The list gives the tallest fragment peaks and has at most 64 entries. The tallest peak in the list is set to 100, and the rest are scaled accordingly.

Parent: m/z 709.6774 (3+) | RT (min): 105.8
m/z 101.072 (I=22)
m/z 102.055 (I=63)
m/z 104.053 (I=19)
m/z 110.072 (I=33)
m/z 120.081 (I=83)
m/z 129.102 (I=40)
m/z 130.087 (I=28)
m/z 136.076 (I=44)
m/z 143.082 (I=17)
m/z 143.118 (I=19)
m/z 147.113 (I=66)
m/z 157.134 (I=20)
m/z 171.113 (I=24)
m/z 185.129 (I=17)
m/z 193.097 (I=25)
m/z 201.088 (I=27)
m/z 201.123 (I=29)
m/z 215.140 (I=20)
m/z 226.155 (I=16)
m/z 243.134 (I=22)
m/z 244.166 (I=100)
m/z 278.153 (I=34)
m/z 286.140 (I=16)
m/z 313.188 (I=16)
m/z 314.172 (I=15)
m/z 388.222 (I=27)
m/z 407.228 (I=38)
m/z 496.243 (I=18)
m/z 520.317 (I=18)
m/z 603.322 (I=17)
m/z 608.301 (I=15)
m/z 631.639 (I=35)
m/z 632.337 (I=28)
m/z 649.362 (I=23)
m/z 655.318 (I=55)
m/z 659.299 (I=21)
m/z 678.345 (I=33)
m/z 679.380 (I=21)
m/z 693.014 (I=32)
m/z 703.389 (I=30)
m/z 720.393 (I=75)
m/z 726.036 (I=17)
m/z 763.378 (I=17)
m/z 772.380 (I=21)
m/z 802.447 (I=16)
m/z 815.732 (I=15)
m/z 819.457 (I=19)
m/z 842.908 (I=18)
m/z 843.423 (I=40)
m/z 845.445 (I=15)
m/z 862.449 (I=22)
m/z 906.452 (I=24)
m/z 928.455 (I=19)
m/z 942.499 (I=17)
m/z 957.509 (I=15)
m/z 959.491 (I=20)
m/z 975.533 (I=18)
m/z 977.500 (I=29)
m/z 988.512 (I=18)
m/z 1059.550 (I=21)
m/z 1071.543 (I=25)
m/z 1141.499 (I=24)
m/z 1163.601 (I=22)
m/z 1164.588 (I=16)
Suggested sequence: LGDGLFLQCCEEVAELYPK
Estimated probability: 99%
Mods: none; From protein: Isocitrate dehydrogenase [NAD] subunit, mitochondrial (Idh3b, Q91VA7); Protein positions: 223-241; Organism: Mus musculus; Precursor neutral mass: 2126.010 Da
Fragment assignments: 147.113 (y1 +K); 244.166 (y2 +P); 407.228 (y3 +Y); 520.317 (y4 +L); 649.362 (y5 +E); 720.393 (y6 +A); 819.457 (y7 +V); 171.113 (b2 +LG); 286.140 (b3 +D); 129.102 (y1-H2O); 130.087 (y1-NH3); 226.155 (y2-H2O); 632.337 (y5-NH3); 143.118 (a2); 314.172 (internal AEL); 101.072 (imm. Q); 102.055 (imm. E); 120.081 (imm. F); 136.076 (imm. Y)

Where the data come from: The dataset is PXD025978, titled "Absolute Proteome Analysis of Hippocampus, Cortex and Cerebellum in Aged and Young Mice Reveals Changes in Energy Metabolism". Sample from Mus musculus. Sample details: strain: C57BL/10J; extract: SDS lysate, MED FASP LysC and trypsin digest. Proteins were digested with trypsin. Instrument = Q Exactive HF; fragmentation = HCD.